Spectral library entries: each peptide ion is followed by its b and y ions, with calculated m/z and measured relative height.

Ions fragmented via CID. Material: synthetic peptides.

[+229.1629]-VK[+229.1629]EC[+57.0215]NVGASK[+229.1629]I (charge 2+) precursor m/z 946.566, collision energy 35
	{881.018, 999} b10^2
	{782.450, 370} y10^2
	{704.450, 350} y5
	{815.539, 270} b3
	{1188.681, 220} b6
	{1077.592, 200} y8
	{686.497, 190} b2
	{576.392, 180} y3
	{1089.613, 170} b5
	{1206.635, 160} y9
	{803.519, 140} y6
	{1316.740, 140} b8
	{1563.893, 110} y10
	{489.360, 100} y2
	{917.562, 90} y7
	{647.429, 80} y4
	{1245.703, 80} b7
	{1403.772, 80} b9
	{658.873, 70} b8^2
	{329.239, 40} b1
	{545.310, 40} b5^2
	{702.389, 40} b9^2
	{975.570, 30} b4
	{594.844, 20} b6^2
	{623.355, 20} b7^2
	{603.821, 10} y9^2

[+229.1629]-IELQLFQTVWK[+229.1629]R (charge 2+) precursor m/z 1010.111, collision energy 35
	{713.440, 999} b4
	{472.297, 799} b2
	{826.524, 699} b5
	{1193.699, 659} y7
	{1306.783, 569} y8
	{973.592, 529} b6
	{718.456, 490} y3
	{774.467, 480} y10^2
	{1676.969, 470} y11
	{1547.926, 460} y10
	{1434.842, 390} y9
	{1845.104, 380} b11
	{585.381, 360} b3
	{923.056, 360} b11^2
	{1101.651, 350} b7
	{1046.631, 340} y6
	{918.572, 330} y5
	{838.988, 260} y11^2
	{817.525, 250} y4
	{343.254, 210} b1
	{532.377, 150} y2
	{1202.698, 140} b8
	{1301.767, 130} b9
	{1487.846, 80} b10
	{717.925, 70} y9^2
	{653.895, 30} y8^2
	{523.819, 20} y6^2
	{597.353, 20} y7^2

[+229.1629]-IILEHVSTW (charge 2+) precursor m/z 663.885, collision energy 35
	{418.266, 999} b5^2
	{467.800, 679} b6^2
	{561.840, 490} b8^2
	{511.316, 460} b7^2
	{698.465, 270} b4
	{934.592, 230} b6
	{835.524, 220} b5
	{569.422, 70} b3
	{629.304, 70} y5
	{306.145, 60} y2
	{1021.624, 60} b7
	{456.338, 50} b2
	{205.097, 40} y1
	{1122.672, 40} b8
	{343.254, 30} b1
	{393.177, 30} y3
	{492.245, 30} y4
	{758.347, 20} y6
	{871.431, 20} y7
	{984.515, 20} y8
	{315.156, 10} y5^2

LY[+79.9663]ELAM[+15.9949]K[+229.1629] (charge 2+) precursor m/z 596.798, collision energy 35
	{486.164, 999} b3
	{523.311, 889} y2
	{376.276, 739} y1
	{836.475, 539} y5
	{357.121, 500} b2
	{707.432, 440} y4
	{670.285, 390} b5
	{817.320, 280} b6
	{540.256, 70} y6^2
	{418.741, 30} y5^2
	{354.220, 10} y4^2
	{599.248, 10} b4
	{1079.505, 10} y6

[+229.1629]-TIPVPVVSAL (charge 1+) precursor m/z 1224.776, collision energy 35
	{640.423, 999} b4
	{444.302, 609} b2
	{836.544, 609} b6
	{935.613, 320} b7
	{585.361, 280} y6
	{781.482, 220} y8
	{1022.645, 160} b8
	{1093.682, 120} b9
	{541.355, 80} b3
	{894.566, 60} y9
	{737.476, 40} b5

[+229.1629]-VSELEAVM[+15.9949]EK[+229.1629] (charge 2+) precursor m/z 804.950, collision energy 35
	{787.440, 999} b5
	{545.313, 709} b3
	{957.545, 709} b7
	{858.477, 539} b6
	{376.276, 529} y1
	{1280.661, 490} y9
	{658.397, 480} b4
	{652.354, 420} y3
	{822.459, 420} y5
	{329.239, 400} b1
	{1064.586, 400} y7
	{505.318, 330} y2
	{1233.623, 310} b9
	{951.502, 290} y6
	{751.422, 270} y4
	{416.271, 150} b2
	{1104.581, 140} b8
	{1193.629, 100} y8
	{640.834, 20} y9^2

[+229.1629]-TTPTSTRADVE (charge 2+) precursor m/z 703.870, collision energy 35
	{580.809, 999} b9^2
	{630.366, 460} b4
	{975.474, 120} y9
	{487.777, 60} b7^2
	{432.266, 50} b2
	{1076.522, 40} y10
	{331.218, 30} b1
	{529.318, 30} b3
	{1160.611, 30} b9
	{433.193, 20} y4
	{488.241, 20} y9^2
	{523.296, 20} b8^2
	{589.294, 20} y5
	{717.398, 20} b5
	{818.446, 20} b6
	{777.374, 10} y7

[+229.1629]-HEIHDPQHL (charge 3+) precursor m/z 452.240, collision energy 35
	{431.224, 999} b5^2
	{373.683, 797} y6^2
	{430.225, 528} y7^2
	{543.780, 494} b7^2
	{609.356, 382} b3
	{496.272, 348} b2
	{494.272, 326} y4
	{612.310, 281} b8^2
	{269.161, 101} y2
	{494.746, 101} y8^2
	{305.153, 90} y5^2
	{367.229, 67} b1
	{746.415, 67} b4
	{861.442, 45} b5
	{248.639, 34} b2^2
	{247.640, 11} y4^2
	{479.751, 11} b6^2

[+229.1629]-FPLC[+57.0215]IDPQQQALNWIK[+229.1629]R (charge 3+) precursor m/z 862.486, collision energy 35
	{805.970, 999} y11^2
	{975.517, 320} b6
	{1105.109, 240} y16^2
	{377.239, 60} b1
	{747.406, 40} b4
	{1206.169, 30} b16^2
	{693.414, 20} y9^2
	{831.540, 20} y4
	{945.583, 20} y5
	{1000.041, 20} y14^2
	{1058.667, 20} y6
	{1129.704, 20} y7
	{1610.933, 20} y11
	{587.375, 10} b3
	{920.026, 10} y13^2
	{1257.763, 10} y8
	{1456.746, 10} b10

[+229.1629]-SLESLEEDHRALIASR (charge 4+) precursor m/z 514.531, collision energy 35
	{499.590, 999} b11^3
	{648.836, 979} y11^2
	{584.315, 919} y10^2
	{462.280, 909} y8^2
	{646.361, 629} b4
	{470.588, 450} y12^3
	{559.356, 430} y5
	{537.284, 310} b12^3
	{748.894, 280} y13^2
	{308.523, 260} y8^3
	{475.911, 260} b10^3
	{430.286, 230} b2
	{705.378, 230} y12^2
	{446.272, 210} y4
	{759.445, 200} b5
	{432.893, 180} y11^3
	{598.658, 170} b14^3
	{630.393, 150} y6
	{333.188, 110} y3
	{393.751, 100} y7^2
	{519.794, 90} y9^2
	{635.312, 90} b9^2
	{627.669, 80} b15^3
	{175.119, 60} y1
	{888.488, 60} b6
	{315.700, 50} y6^2
	{346.865, 50} y9^3
	{542.613, 50} y14^3
	{317.202, 40} b1
	{574.979, 30} b13^3
	{805.423, 30} b12^2
	{262.151, 20} y2
	{280.182, 20} y5^2
	{713.362, 20} b10^2
	{869.958, 20} y15^2
	{1132.557, 20} b8
	{786.494, 10} y7

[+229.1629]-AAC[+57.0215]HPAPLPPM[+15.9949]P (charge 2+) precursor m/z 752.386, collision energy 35
	{457.212, 999} y4
	{694.854, 919} b11^2
	{1047.561, 799} b8
	{837.424, 519} b6
	{669.334, 430} b4
	{667.348, 180} y6
	{524.284, 150} b8^2
	{360.159, 130} y3
	{572.810, 110} b9^2
	{835.438, 110} y8
	{738.385, 90} y7
	{419.216, 70} b6^2
	{621.337, 60} b10^2
	{532.275, 50} b3
	{263.106, 30} y2
	{570.296, 30} y5
	{972.497, 30} y9
	{1144.614, 30} b9
	{467.742, 20} b7^2
	{934.477, 20} b7
	{301.207, 10} b1
	{372.244, 10} b2
	{566.768, 10} y10^2
	{766.387, 10} b5

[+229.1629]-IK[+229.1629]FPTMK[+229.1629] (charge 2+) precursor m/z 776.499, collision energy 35
	{944.633, 999} b4
	{608.364, 414} y3
	{705.417, 244} y4
	{700.512, 219} b2
	{852.485, 171} y5
	{847.581, 146} b3
	{376.276, 122} y1
	{507.316, 122} y2
	{605.375, 122} y6^2
	{1045.681, 97} b5
	{1209.743, 73} y6
	{588.864, 49} b6^2
	{1176.722, 49} b6
	{343.254, 24} b1

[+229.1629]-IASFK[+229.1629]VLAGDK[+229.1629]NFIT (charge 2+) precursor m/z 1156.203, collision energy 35
	{1040.132, 999} b13^2
	{1460.888, 689} b10
	{1096.674, 609} b14^2
	{851.519, 559} y5
	{966.546, 519} y6
	{1094.604, 280} y8
	{1005.650, 240} b5
	{1288.839, 240} b8
	{1023.567, 230} y7
	{1104.718, 230} b6
	{1217.802, 210} b7
	{985.080, 180} y14^2
	{909.576, 160} b11^2
	{1207.688, 120} y9
	{1306.757, 100} y10
	{949.561, 90} y13^2
	{547.806, 60} y8^2
	{1345.861, 60} b9
	{501.323, 40} b3
	{730.948, 40} b10^2
	{832.511, 40} y11^2
	{906.045, 40} y12^2
	{1664.015, 40} y11
	{1898.115, 40} y13
	{1969.152, 40} y14
	{414.291, 30} b2
	{644.923, 30} b8^2
	{343.254, 20} b1
	{648.392, 20} b4
	{653.882, 20} y10^2
	{609.405, 10} b7^2
	{673.434, 10} b9^2
	{1811.083, 10} y12